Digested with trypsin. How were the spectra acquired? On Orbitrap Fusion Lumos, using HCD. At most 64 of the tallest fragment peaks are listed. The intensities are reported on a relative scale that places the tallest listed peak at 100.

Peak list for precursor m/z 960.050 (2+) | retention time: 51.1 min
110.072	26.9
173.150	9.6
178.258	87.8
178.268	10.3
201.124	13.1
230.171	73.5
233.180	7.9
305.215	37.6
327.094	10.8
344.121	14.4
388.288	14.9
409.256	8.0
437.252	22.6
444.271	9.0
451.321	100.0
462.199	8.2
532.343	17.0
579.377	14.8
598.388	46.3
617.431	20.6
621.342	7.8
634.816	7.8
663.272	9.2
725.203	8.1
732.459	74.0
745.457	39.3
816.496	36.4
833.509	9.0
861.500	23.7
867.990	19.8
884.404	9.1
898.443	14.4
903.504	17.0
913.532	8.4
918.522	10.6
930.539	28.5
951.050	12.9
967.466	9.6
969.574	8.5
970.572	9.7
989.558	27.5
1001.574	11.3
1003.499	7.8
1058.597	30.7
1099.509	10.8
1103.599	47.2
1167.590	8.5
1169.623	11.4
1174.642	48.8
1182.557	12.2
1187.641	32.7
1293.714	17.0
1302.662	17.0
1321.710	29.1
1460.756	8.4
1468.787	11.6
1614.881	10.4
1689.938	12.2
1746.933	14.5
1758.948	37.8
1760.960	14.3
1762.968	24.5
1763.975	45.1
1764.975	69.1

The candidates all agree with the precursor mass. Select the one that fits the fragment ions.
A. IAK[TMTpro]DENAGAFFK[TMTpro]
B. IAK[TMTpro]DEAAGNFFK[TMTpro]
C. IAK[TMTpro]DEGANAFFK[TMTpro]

Choice C, IAK[TMTpro]DEGANAFFK[TMTpro].

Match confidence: 0.99
Fragment annotation: 305.215 whole tag, 451.321 y1+, 598.388 y2+, 617.431 b3+, 732.459 b4+, 745.457 y3+, 816.496 y4+, 833.509 a5+, 861.500 b5+, 867.990 y10++, 903.504 y11++, 918.522 b6+, 930.539 y5+, 951.050 precursor-H2O++, 989.558 b7+, 1001.574 y6+, 1058.597 y7+, 1103.599 b8+, 1169.623 y8-H2O+, 1174.642 b9+, 1187.641 y8+, 1293.714 a10+, 1302.662 y9+, 1321.710 b10+, 1468.787 b11+